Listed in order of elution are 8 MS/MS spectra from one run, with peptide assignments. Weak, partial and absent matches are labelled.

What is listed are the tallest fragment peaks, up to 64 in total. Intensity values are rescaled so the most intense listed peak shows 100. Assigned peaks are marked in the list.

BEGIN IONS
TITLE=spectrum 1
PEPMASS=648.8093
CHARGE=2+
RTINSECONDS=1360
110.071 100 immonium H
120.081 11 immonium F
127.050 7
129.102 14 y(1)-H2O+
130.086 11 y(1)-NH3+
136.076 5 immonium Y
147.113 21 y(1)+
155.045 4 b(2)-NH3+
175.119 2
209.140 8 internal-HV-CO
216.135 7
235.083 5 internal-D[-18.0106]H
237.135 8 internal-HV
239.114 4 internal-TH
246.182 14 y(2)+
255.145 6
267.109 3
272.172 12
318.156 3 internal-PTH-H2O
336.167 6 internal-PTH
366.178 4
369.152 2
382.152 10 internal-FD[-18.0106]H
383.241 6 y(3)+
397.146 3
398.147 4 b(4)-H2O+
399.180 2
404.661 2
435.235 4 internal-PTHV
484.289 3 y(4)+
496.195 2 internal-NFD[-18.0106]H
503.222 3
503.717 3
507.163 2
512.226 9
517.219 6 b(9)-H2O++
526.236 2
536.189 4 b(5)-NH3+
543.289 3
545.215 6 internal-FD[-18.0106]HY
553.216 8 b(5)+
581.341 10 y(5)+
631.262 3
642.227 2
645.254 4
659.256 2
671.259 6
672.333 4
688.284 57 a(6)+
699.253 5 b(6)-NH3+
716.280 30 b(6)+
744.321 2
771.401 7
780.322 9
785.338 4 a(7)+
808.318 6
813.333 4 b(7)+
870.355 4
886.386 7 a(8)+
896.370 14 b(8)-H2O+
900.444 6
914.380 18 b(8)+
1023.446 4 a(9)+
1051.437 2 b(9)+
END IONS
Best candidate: GNFD[-18.0106]HYPTHVK (prob. 85%)
Mods: dehydration on D4; Chemical formula: C60H81N17O16; Share of listed intensity explained: 77%; Measured neutral mass: 1295.604 Da

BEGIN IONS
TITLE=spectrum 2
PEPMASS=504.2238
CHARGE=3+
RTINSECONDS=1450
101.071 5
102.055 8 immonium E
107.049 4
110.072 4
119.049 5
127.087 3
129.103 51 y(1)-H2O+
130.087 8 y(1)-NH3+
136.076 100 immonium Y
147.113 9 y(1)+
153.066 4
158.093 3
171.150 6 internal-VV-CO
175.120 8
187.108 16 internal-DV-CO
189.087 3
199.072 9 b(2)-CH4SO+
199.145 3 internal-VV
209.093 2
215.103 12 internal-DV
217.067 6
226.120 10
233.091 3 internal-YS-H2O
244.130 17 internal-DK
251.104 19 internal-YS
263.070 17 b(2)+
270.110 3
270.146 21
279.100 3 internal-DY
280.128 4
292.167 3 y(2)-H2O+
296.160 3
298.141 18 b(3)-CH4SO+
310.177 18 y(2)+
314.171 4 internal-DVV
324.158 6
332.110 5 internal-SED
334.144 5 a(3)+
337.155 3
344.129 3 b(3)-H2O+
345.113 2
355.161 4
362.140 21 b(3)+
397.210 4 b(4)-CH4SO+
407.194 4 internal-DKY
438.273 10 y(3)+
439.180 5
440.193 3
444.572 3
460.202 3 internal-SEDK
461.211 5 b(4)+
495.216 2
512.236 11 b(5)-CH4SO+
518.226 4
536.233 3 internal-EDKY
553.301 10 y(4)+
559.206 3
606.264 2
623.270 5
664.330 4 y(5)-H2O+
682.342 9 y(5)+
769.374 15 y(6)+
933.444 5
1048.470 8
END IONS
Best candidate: M[+15.9949]DVVDYSEDKYK isolated at M+3 (prob. 90%)
Mods: oxidation on M1; Chemical formula: C65H98N14O25S; Share of listed intensity explained: 75%; Measured neutral mass: 1509.650 Da (M+3 peak)

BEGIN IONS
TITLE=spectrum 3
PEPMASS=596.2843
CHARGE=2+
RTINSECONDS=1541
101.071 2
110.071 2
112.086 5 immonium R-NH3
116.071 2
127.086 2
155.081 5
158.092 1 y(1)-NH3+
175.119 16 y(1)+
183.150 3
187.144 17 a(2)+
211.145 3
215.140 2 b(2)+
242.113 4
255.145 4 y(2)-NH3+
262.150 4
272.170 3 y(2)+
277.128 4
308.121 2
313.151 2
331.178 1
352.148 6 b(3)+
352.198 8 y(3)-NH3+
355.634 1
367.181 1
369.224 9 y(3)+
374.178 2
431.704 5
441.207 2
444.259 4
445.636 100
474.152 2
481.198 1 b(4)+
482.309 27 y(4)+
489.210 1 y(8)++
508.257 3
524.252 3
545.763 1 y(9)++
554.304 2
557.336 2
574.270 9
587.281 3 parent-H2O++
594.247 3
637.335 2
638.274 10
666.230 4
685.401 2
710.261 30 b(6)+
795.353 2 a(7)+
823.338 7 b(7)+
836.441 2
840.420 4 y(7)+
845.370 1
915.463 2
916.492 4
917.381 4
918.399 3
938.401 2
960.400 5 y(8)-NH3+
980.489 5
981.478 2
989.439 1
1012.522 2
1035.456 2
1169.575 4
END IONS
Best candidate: TLDENDLPPR with a sodium ion in place of a proton (+21.982 Da); the site is not settled (prob. 90%)
Measured neutral mass: 1190.554 Da

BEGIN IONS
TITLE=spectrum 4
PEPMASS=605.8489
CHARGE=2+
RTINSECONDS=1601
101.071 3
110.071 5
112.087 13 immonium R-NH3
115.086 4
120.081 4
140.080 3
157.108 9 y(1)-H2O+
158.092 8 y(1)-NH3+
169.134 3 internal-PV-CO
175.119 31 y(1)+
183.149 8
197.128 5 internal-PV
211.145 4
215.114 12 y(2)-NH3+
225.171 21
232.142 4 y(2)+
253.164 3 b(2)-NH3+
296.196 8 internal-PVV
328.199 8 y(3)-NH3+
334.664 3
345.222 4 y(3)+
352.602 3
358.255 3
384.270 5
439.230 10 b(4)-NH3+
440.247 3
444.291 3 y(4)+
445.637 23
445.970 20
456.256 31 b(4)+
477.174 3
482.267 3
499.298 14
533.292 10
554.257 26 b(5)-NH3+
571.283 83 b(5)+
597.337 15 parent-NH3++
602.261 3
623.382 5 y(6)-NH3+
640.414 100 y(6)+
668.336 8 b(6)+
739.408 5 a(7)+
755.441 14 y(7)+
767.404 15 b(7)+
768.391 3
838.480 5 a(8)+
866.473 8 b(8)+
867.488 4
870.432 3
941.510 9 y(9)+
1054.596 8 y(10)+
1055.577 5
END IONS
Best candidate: RIADDPVVLGR (prob. 99%)
Mods: none; Chemical formula: C52H91N17O16; Share of listed intensity explained: 74%; Organism: Haloferax volcanii; Measured neutral mass: 1209.683 Da

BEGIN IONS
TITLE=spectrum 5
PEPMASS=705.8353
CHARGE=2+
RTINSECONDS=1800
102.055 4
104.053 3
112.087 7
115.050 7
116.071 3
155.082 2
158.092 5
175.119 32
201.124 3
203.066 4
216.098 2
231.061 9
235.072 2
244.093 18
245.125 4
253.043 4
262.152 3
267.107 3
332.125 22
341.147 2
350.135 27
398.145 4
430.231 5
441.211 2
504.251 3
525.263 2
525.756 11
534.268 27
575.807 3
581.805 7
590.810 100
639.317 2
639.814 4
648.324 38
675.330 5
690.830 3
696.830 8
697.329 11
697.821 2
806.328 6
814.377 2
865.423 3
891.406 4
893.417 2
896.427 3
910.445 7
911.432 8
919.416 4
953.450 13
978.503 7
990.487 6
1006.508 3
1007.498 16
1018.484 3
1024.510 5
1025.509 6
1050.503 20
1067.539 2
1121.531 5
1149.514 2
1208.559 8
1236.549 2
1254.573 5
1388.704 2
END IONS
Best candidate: none found
Measured neutral mass: 1409.656 Da

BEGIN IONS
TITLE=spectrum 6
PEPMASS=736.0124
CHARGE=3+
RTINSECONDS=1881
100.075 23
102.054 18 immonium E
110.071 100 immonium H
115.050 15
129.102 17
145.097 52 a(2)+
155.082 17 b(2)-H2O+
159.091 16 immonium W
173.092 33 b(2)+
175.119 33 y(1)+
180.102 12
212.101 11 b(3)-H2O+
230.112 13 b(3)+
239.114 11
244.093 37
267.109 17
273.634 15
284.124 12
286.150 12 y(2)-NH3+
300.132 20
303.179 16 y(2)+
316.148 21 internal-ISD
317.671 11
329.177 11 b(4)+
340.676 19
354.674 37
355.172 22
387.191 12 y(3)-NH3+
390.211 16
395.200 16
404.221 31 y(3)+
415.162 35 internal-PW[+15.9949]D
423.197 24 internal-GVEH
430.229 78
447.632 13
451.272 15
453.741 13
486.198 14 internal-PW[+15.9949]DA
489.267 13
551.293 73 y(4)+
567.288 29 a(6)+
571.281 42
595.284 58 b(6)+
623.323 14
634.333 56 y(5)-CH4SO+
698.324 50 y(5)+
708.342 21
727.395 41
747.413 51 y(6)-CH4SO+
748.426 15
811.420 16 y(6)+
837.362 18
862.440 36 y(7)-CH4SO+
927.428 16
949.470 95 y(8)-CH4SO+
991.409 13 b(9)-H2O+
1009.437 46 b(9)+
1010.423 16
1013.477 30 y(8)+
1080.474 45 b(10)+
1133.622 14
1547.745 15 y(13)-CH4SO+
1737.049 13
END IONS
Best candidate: ATGVEHPW[+15.9949]DAISDLM[+15.9949]FTQR (prob. 65%); alternatively ATGVEHP[+15.9949]WDAISDLM[+15.9949]FTQR (prob. 10%)
Measured neutral mass: 2205.015 Da

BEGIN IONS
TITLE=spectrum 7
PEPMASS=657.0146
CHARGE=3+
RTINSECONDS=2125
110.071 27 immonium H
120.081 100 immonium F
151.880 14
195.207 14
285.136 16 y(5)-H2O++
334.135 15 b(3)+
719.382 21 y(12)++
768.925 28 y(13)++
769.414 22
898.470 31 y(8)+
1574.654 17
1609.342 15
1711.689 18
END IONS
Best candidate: ADFVVVHFRPTLD[-18.0106]DISR (prob. 15%); alternatively ADFVVVHFRPTLDD[-18.0106]ISR (prob. 15%); alternatively ADFVVVHFRPT[-18.0106]LDDISR (prob. 5%)
Measured neutral mass: 1968.022 Da

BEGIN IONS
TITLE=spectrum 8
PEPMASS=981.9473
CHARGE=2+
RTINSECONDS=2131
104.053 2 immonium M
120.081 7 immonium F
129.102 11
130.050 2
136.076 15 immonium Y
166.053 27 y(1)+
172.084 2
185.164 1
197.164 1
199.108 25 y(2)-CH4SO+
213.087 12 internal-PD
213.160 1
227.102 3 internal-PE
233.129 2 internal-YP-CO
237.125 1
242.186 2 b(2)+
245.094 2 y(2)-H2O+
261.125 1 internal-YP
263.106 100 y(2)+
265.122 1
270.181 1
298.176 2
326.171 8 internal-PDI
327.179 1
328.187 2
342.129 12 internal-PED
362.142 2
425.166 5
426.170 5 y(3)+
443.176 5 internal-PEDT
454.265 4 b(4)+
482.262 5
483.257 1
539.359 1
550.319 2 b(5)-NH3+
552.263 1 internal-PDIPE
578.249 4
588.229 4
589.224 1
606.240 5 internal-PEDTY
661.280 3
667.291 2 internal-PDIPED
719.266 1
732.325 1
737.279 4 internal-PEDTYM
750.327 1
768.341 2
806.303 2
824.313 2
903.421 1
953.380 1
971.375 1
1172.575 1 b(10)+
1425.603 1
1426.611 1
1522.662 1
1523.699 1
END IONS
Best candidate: LKPDIPEDTYMSFYPM[+15.9949] (prob. 80%)
Measured neutral mass: 1961.880 Da

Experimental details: Sample: Haloferax volcanii. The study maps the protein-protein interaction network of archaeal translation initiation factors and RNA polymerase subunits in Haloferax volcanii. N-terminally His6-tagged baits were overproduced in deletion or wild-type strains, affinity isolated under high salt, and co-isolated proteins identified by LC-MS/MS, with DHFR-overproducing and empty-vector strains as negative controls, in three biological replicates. The sample: material: cytoplasmic extract, nickel affinity eluate; extract: His6-tag co-affinity isolation, tryptic digest. Proteolytic enzyme: trypsin. Spectra from LTQ Orbitrap Velos, fragmentation method HCD.